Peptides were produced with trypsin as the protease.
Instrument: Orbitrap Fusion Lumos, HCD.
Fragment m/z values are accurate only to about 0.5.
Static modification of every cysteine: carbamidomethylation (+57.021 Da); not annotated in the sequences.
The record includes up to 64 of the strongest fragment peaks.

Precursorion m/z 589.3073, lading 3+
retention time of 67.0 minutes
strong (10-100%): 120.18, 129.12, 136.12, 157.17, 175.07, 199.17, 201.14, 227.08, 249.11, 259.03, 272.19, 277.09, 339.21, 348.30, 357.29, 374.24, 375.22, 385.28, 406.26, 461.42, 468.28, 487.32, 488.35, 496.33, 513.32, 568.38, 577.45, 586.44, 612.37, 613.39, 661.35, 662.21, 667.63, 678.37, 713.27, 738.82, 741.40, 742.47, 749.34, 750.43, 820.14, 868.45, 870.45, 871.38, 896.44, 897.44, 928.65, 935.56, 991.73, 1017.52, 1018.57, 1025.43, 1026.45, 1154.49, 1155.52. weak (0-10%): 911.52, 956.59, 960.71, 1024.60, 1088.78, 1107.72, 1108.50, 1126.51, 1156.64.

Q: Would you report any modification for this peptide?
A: Modifications to report: none.

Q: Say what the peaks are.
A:
175.07 → y1
272.19 → y2
385.28 → y3
513.32 → y4
612.37 → y5
741.40 → y6
870.45 → y7
1017.52 → y8
678.37 → b6
749.34 → b7
896.44 → b8
1025.43 → b9
1154.49 → b10
157.17 → y1-H2O
496.33 → y4-NH3
661.35 → b6-NH3
738.82 → b13-H2O²⁺
1126.51 → a10
120.18 → Imm-F
613.39 → y5+i
742.47 → y6+i
750.43 → b7+i
871.38 → y7+i
897.44 → b8+i
1018.57 → y8+i
1155.52 → b10+i

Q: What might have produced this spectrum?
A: MRAAFTAFEEVQLPR (confidence 99%)

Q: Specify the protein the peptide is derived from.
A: Coiled-coil domain-containing protein 124 (Ccdc124, Q9D8X2), residues 163 to 177.